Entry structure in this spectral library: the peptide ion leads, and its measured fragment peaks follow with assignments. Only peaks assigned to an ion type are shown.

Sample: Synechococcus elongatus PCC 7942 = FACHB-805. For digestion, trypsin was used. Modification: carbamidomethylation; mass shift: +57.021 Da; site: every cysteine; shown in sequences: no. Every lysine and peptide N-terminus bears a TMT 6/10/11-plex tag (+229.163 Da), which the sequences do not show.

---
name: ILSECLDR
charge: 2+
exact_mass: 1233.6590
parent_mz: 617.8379
mzs: [112.087,133.043,158.093,175.119,230.170,273.119,315.259,343.254,456.338,543.370,563.261,672.413,779.336,804.446,832.437,892.420,1060.556]
intensities: [10.5,9.3,18.0,97.7,100.0,7.0,14.3,17.5,11.1,8.2,8.9,13.9,7.6,5.9,8.8,16.3,10.3]
label: ["immonium R-17","immonium C(cam)","y1-17","y1","whole tag","y2-17","a1","b1","b2","b3","y4","b4","y6","a5","b5","y7","b7"]
Probability correct: 99%

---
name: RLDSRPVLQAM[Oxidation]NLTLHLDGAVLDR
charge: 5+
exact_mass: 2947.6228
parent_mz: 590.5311
mzs: [110.072,158.093,175.119,228.135,230.171,273.120,307.695,386.204,403.230,429.264,432.265,455.944,498.267,502.299,504.956,518.809,542.971,543.304,575.353,577.733,614.382,630.357,647.894,683.412,745.385,756.930,813.951,858.468,912.011,995.529]
intensities: [100.0,6.9,34.6,4.7,33.7,6.0,11.9,4.2,5.2,3.8,11.9,9.5,8.5,4.5,10.7,6.8,8.5,10.6,4.4,4.0,10.9,36.3,9.0,9.4,37.2,6.4,10.3,30.2,4.8,7.0]
label: ["immonium H","y1-17","y1","internal GAV","whole tag","y2-17","b3(2+)","y3-17","y3","b5(2+)","b9(3+)","b10(3+)","y9(2+)","y4","b11(3+)","b7-17(2+)","b12(3+)","b12(3+) isotope","b8-17(2+)","parent-64(5+)","b3","y6","b9(2+)","b10(2+)","y7","b11(2+)","b12(2+)","y8","b14-18(2+)","y9"]
Probability correct: 99%